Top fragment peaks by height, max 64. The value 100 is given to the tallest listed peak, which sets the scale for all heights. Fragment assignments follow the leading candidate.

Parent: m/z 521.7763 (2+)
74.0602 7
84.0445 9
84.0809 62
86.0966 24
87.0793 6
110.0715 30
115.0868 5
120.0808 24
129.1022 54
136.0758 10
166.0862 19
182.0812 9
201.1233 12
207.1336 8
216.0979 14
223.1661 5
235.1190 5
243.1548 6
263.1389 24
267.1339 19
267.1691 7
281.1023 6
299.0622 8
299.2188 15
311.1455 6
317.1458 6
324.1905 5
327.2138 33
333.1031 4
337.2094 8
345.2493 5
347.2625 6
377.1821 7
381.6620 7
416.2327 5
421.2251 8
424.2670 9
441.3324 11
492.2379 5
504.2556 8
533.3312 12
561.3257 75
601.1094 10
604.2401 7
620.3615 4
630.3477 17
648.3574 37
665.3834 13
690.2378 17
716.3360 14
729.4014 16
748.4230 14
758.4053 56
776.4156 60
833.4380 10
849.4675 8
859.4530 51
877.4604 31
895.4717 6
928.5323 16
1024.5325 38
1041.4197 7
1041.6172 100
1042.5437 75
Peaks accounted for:
| m/z | ion |
|---|---|
| 561.3257 | b5 |
| 1042.5437 | precursor |
| 776.4156 | b7 |
| 758.4053 | b7-H2O |
| 859.4530 | b8-H2O |
| 648.3574 | b6 |
| 327.2138 | b3 |
| 877.4604 | b8 |
| 110.0715 | immonium H |
| 120.0808 | immonium F |
| 86.0966 | immonium L/I |
| 267.1339 | y2 |
| 166.0862 | y1 |
| 630.3477 | b6-H2O |
| 299.2188 | a3 |
| 716.3360 | y6 |
| 748.4230 | a7 |
| 216.0979 | int. SQ |
| 533.3312 | a5 |
| 84.0445 | immonium Q-NH3 |
| 424.2670 | b4 |
| 849.4675 | a8 |
| 377.1821 | y3-H2O |
| 74.0602 | immonium T |
| 317.1458 | int. SQT |
| 235.1190 | int. PH |
| 620.3615 | a6 |
ID: RGIPHSQTF
P(correct): 0.99
PTMs: none
Molecular formula: C46H71N15O13
Theoretical neutral mass: 1041.5356 Da
Backbone bonds with an ion: 6 of 8
From protein: SLAIN motif-containing protein 1 (SLAIN1, Q8ND83)
Organism: Homo sapiens
Neutral mass: 1041.538 Da

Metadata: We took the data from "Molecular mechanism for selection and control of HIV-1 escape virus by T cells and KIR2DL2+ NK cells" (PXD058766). The study's record names Homo sapiens and Human immunodeficiency virus 1. The sample: strain: CD4.221-C*12:02; material: B lymphoblastoid cells; treatment: HIV-1 NL4-3 PolV472A infection; genotype: virus Pol V472A mutant; time: 3 days post infection; extract: HLA class I peptides (W6/32 immunoprecipitation); fraction: odd fraction pool. These peptides were analyzed without prior protease digestion. Acquisition was done on Q Exactive HF.